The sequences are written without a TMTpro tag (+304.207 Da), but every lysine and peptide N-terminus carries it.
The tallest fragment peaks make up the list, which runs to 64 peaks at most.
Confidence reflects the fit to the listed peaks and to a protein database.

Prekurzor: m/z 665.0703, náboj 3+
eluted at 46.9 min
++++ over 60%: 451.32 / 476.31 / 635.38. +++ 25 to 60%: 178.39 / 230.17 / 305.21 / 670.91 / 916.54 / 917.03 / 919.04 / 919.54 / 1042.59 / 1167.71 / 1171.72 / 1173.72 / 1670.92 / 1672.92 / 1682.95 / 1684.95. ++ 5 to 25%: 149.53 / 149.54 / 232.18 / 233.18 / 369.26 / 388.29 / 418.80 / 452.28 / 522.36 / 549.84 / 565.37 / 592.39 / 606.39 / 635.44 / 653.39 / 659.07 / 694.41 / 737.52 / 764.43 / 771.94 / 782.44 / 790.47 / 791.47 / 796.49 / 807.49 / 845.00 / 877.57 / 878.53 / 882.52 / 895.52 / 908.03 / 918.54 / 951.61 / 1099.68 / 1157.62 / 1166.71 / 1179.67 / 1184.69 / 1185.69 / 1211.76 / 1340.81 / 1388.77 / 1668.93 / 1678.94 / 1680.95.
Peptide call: KVDFLEW(ox)K
Confidence in the match: strong
Could also be: nothing close
Calculated monoisotopic mass: 1992.1866 Da
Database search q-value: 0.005
Protein: U3 small nucleolar ribonucleoprotein protein IMP3 (IMP3, P32899)
Neutral mass: 1992.189 Da
Order taken from the database: none
Fragment assignments: 305.21 (intact tag), 369.26 (b1²⁺), 418.80 (b2²⁺), 451.32 (y1), 476.31 (b3²⁺), 549.84 (b4²⁺), 606.39 (b5²⁺), 635.38 (y2-H2O), 653.39 (y2), 659.07 (prec-H2O³⁺), 670.91 (b6²⁺), 737.52 (b1), 764.43 (y3-H2O), 771.94 (b7²⁺), 782.44 (y3), 895.52 (y4), 951.61 (b3), 1042.59 (y5), 1157.62 (y6), 1211.76 (b5), 1340.81 (b6)

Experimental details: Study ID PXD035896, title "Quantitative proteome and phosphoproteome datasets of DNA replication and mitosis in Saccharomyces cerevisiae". The sample was obtained from Saccharomyces cerevisiae. Cells harvested by centrifugation, rinsed with 20% TCA, digested, TMT-labelled and multiplexed; proteome and phosphopeptide-enriched fractions analysed on Orbitrap Fusion Lumos and Orbitrap Eclipse. Proteolytic enzyme: trypsin. Fragmentation method: HCD.